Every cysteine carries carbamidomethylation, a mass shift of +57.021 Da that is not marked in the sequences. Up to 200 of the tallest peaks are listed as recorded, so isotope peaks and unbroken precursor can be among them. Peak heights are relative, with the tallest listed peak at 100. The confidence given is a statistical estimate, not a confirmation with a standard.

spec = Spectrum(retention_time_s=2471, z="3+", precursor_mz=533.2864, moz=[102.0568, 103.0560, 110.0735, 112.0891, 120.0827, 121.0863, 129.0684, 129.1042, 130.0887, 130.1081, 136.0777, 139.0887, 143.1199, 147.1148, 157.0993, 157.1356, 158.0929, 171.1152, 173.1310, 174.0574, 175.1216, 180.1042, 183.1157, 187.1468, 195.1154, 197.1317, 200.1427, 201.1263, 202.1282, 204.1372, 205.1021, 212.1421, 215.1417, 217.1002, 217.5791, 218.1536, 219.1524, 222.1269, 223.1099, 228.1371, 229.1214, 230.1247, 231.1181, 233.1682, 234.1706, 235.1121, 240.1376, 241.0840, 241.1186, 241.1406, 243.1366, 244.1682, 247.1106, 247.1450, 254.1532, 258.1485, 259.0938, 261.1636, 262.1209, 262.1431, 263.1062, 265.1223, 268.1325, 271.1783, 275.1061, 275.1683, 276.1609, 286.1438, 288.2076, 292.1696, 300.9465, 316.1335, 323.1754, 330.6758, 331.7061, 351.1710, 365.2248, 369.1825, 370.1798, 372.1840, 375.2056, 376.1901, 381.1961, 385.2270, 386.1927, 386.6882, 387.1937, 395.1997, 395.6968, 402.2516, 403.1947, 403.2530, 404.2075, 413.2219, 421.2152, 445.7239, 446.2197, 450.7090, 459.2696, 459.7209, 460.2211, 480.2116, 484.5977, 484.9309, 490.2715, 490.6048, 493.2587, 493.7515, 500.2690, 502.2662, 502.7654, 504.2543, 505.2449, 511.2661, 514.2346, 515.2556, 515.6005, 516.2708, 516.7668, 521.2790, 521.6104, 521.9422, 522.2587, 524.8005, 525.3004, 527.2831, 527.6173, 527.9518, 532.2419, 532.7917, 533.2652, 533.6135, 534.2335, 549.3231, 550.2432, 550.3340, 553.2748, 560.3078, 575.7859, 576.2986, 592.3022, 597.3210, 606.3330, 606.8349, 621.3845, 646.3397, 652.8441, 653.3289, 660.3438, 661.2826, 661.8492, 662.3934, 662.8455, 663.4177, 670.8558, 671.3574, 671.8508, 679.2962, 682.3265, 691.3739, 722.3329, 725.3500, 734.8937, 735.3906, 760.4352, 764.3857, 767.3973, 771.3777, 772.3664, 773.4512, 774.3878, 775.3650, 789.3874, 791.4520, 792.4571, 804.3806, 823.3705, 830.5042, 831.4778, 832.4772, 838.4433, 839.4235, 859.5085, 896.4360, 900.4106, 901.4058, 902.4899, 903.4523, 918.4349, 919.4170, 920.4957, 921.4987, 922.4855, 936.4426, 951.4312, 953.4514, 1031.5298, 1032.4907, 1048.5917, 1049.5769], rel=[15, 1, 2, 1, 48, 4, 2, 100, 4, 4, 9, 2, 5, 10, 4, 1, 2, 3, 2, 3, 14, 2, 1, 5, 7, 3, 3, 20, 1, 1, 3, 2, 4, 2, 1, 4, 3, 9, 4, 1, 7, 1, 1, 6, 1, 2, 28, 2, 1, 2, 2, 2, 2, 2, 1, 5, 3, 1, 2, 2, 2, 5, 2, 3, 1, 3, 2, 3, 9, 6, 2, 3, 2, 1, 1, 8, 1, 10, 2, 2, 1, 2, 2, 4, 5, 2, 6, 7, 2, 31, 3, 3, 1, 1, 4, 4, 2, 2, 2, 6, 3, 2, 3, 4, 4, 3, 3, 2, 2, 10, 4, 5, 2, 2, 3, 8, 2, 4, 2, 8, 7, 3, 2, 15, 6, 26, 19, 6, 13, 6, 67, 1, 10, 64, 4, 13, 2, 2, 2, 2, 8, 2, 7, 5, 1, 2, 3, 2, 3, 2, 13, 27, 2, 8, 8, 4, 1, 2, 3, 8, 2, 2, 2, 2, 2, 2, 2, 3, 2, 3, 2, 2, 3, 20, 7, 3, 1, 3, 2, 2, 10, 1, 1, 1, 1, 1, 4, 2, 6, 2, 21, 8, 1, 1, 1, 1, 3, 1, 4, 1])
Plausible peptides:
- EKEYKEELFNLR | near certain
Precursor mass error: +14.1 ppm; Share of listed intensity explained: 46%; Bonds covered: 11 of 11; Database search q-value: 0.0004
Matched peaks:
- a1, 102.06
- immonium R-17, 112.09
- immonium F, 120.08
- immonium F+i, 121.09
- immonium Y, 136.08
- y1-17, 158.09
- y1, 175.12
- int NL-28, 200.14
- int EL-28, 215.14
- int NL, 228.14
- int LF-28, 233.17
- int LF-28+i, 234.17
- b2-18, 240.14
- int EE-18, 241.08
- b2-17, 241.12
- b2-18+i, 241.14
- int EL, 243.14
- b2, 258.15
- int EE, 259.09
- int LF, 261.16
- int FN, 262.12
- y2-17, 271.18
- y4^2, 275.17
- y2, 288.21
- int YK, 292.17
- b5-18^2, 330.68
- y5^2, 331.71
- b3-18, 369.18
- int EEL, 372.18
- int LFN, 375.21
- y3-17, 385.23
- b3, 387.19
- b6-18^2, 395.20
- y3, 402.25
- y3+i, 403.25
- b6^2, 404.21
- int KEY, 421.22
- b7-18^2, 459.72
- b7-18^2+i, 460.22
- y11^3, 490.27
- y11^3+i, 490.60
- int ELFN, 504.25
- y8^2, 524.80
- y8^2+i, 525.30
- prec-18^3, 527.28
- prec-18^3+i, 527.62
- prec-18^3+2i, 527.95
- y4, 549.32
- y9^2, 606.33
- y9^2+i, 606.83
- b5-18, 660.34
- y10-18^2, 661.85
- y10^2, 670.86
- y10^2+i, 671.36
- b6-18, 789.39
- y6, 791.45
- y6+i, 792.46
- y7-18, 902.49
- b7-18, 918.43
- b7-17, 919.42
- y7, 920.50
- y7+i, 921.50
- b7, 936.44
- y8, 1048.59

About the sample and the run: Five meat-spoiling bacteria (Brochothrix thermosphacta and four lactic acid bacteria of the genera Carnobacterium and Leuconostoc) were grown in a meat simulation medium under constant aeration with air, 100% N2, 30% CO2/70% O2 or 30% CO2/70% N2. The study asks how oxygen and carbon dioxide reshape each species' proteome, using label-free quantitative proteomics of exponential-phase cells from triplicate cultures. Conditions of this sample: material: bacterial cells; medium: meat simulation medium; time: exponential growth phase. Enzyme used for proteolysis: trypsin. Instrument = Q Exactive HF-X; fragmentation = HCD.